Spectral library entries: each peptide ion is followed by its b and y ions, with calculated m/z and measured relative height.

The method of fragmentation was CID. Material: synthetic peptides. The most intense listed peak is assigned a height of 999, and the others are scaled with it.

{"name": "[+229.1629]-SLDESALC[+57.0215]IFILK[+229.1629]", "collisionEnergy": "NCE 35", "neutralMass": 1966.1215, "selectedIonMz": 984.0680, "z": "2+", "mass": [317.202, 376.276, 430.286, 489.360, 545.313, 602.444, 603.878, 647.394, 674.356, 749.512, 761.388, 832.425, 862.596, 945.509, 1022.627, 1105.540, 1135.711, 1206.748, 1218.624, 1293.780, 1365.692, 1422.823, 1478.776, 1537.850, 1591.860, 1650.934], "abundance": [90, 380, 120, 500, 999, 320, 50, 10, 320, 569, 270, 500, 260, 529, 500, 380, 360, 200, 430, 340, 450, 829, 480, 170, 320, 90], "ann": ["b1", "y1", "b2", "y2", "b3", "y3", "y8++", "y9++", "b4", "y4", "b5", "b6", "y5", "b7", "y6", "b8", "y7", "y8", "b9", "y9", "b10", "y10", "b11", "y11", "b12", "y12"]}

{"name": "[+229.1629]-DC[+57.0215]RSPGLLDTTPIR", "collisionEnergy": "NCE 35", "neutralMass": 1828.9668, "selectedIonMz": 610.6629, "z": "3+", "mass": [175.119, 331.168, 345.197, 351.693, 374.684, 385.256, 408.235, 451.721, 486.303, 505.228, 508.263, 541.814, 564.805, 585.330, 587.351, 622.319, 661.329, 672.843, 702.378, 723.366, 743.396, 748.361, 771.893, 815.462, 828.435, 928.546, 985.568, 1015.519, 1082.620, 1169.652], "abundance": [30, 150, 629, 20, 120, 90, 10, 50, 70, 40, 130, 60, 200, 30, 989, 999, 20, 110, 230, 390, 839, 20, 80, 170, 270, 30, 30, 20, 120, 40], "ann": ["y1", "b3++", "b1", "y6++", "b4++", "y3", "y7++", "b6++", "y4", "b2", "b7++", "y10++", "b8++", "y11++", "y5", "b9++", "b3", "b10++", "y6", "b11++", "y13++", "b4", "b12++", "y7", "b13++", "y8", "y9", "b7", "y10", "y11"]}

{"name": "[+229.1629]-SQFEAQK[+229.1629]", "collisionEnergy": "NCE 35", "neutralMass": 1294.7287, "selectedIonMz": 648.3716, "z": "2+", "mass": [317.202, 376.276, 426.245, 445.261, 490.274, 504.334, 575.371, 592.329, 704.414, 721.372, 792.409, 851.482, 920.468, 979.541], "abundance": [326, 757, 11, 484, 21, 379, 999, 431, 579, 946, 410, 683, 568, 305], "ann": ["b1", "y1", "y5++", "b2", "y6++", "y2", "y3", "b3", "y4", "b4", "b5", "y5", "b6", "y6"]}

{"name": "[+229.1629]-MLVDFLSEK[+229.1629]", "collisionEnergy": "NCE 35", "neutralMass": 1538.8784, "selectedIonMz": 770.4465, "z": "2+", "mass": [361.211, 376.276, 474.295, 505.318, 573.363, 590.345, 592.350, 688.390, 705.434, 835.459, 852.503, 948.543, 967.530, 1035.575, 1066.598, 1164.617, 1179.682], "abundance": [280, 230, 360, 110, 240, 20, 350, 999, 210, 230, 809, 210, 450, 110, 280, 110, 220], "ann": ["b1", "y1", "b2", "y2", "b3", "y8++", "y3", "b4", "y4", "b5", "y5", "b6", "y6", "b7", "y7", "b8", "y8"]}

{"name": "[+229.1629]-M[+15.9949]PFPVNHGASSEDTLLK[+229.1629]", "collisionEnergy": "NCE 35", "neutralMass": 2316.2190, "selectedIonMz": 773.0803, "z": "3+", "mass": [301.726, 376.276, 377.206, 474.258, 489.360, 517.800, 534.779, 561.316, 563.289, 596.835, 598.808, 602.444, 621.327, 625.346, 642.324, 685.840, 693.875, 703.492, 718.380, 750.361, 800.431, 807.875, 817.448, 818.518, 848.957, 858.398, 914.940, 922.491, 931.491, 947.561, 971.018, 1034.593, 1068.550, 1121.625, 1125.571, 1192.662, 1249.684, 1283.640, 1370.672, 1386.743, 1500.786], "abundance": [30, 709, 240, 20, 999, 20, 240, 40, 320, 30, 609, 420, 220, 90, 300, 120, 350, 739, 210, 410, 90, 589, 390, 559, 529, 270, 769, 20, 519, 330, 879, 470, 150, 599, 30, 270, 490, 10, 30, 60, 20], "ann": ["y3++", "y1", "b1", "b2", "y2", "y7++", "b7++", "y8++", "b8++", "y9++", "b9++", "y3", "b3", "y10++", "b10++", "b11++", "y11++", "y4", "b4", "b12++", "y13++", "b13++", "b5", "y5", "y14++", "b14++", "b15++", "y15++", "b6", "y6", "y16++", "y7", "b7", "y8", "b8", "y9", "y10", "b10", "b11", "y11", "y12"]}